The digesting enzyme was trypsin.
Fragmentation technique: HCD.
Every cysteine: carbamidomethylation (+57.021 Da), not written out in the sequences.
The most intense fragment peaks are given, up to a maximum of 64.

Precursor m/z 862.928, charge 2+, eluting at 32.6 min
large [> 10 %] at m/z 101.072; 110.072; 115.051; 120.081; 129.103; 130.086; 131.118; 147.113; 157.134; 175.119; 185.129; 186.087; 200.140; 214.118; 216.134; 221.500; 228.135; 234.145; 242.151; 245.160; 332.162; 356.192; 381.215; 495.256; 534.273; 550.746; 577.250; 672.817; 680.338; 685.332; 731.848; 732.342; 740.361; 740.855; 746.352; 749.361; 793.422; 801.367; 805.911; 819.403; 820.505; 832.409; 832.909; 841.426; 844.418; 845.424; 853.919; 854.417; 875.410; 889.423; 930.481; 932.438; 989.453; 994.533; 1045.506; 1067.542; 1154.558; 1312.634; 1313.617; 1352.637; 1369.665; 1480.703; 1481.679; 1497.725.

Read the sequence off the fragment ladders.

Precursor m/z = 862.928, charge = 2+, neutral mass = 1723.841 Da.

y ions read from the C-terminal end; the starting point is water plus a proton (19.018):
y1 147.113: +128.095 = K
y2 234.145: +87.032 = S
y3 381.215: +147.070 = F
y4 495.256: +114.041 = N
y6 680.338: +185.082 = tentatively A + N, or G + Q, order unknown
y7 793.422: +113.084 = L/I
y8 930.481: +137.059 = H
y9 1067.542: +137.061 = H
y10 1154.558: +87.016 = S
y12 1312.634: +158.076 = tentatively A + S, or G + T, order unknown
y13 1369.665: +57.031 = G
y14 1497.725: +128.060 = Q
Last y ion to whole peptide (MH+): 227.12 = tentatively A + R, or L/I + N, or Q + V, order unknown

Starting from a proton (1.007), the b series reads from the N-terminus:
b ion 115.051: +114.044 = maybe N, or G + G
b ion 228.135: +113.084 = L/I
b ion 356.192: +128.057 = Q
b ion 932.438: +576.246 = an unresolved gap
b ion 1045.506: +113.068 = L/I

These singly charged ions give only part of the sequence: [114.044]LQG[158.076]SHHL[185.082]NFSK. Mass does not tell L from I, so L stands for either.

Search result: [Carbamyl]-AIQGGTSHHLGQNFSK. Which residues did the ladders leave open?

Gap 114.044 -> [Carbamyl]-A (114.043)
Gap 158.076 -> GT (158.069)
Gap 185.082 -> GQ (185.080)
Total: 1723.839 Da calculated, 1723.841 Da from the precursor.

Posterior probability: 99%
Fragment matches: imm Q = 101.072 | imm H = 110.072 | b1+ = 115.051 | imm F = 120.081 | y1-H2O+ = 129.103 | y1-NH3+ = 130.086 | y1+ = 147.113 | internal-QG = 186.087 | a2+ = 200.140 | y2-H2O+ = 216.134 | b2+ = 228.135 | y2+ = 234.145 | internal-IQ = 242.151 | b3+ = 356.192 | y3+ = 381.215 | y4+ = 495.256 | y9++ = 534.273 | b13++ = 672.817 | y6+ = 680.338 | y13++ = 685.332 | y14-H2O++ = 740.361 | y14-NH3++ = 740.855 | b14++ = 746.352 | y14++ = 749.361 | y7+ = 793.422 | y15++ = 805.911 | precursor-H2O++ = 853.919 | precursor-NH3++ = 854.417 | y8+ = 930.481 | b9+ = 932.438 | b10+ = 1045.506 | y9+ = 1067.542 | y10+ = 1154.558 | y12+ = 1312.634 | y13-NH3+ = 1352.637 | y13+ = 1369.665 | y14-NH3+ = 1480.703 | y14+ = 1497.725